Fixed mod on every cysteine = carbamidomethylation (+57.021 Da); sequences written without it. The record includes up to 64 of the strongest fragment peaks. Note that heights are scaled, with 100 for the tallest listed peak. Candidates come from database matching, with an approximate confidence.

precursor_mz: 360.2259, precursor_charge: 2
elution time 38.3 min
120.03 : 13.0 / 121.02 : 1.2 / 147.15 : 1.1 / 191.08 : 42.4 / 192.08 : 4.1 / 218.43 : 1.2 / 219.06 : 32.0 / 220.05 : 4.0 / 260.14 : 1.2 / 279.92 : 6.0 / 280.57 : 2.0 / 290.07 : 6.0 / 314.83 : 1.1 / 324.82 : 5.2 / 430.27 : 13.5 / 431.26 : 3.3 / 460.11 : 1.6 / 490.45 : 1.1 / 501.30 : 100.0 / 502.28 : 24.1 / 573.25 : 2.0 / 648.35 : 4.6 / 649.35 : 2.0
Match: AFGALLK
Certainty: 0.70
Could also be: none in contention
Measured neutral mass: 718.437 Da
Assignments: y5 (501.30), a2 (191.08), b2 (219.06), y5 iso1 (502.28), imm. F (120.03), y6^2 (324.82), y6 (648.35), b6 (573.25), y6 iso1 (649.35), y2 (260.14)

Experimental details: The sample: organism: Mus musculus gut microbiota; material: stool; treatment: 15N-labelled diet; mixture: labelled sample plus unlabelled day 0 reference. The enzyme used for digestion was trypsin. For these measurements the instrument was LTQ Orbitrap Elite and fragmentation was done by CID. MS2 resolution: low (0.5 m/z tolerance).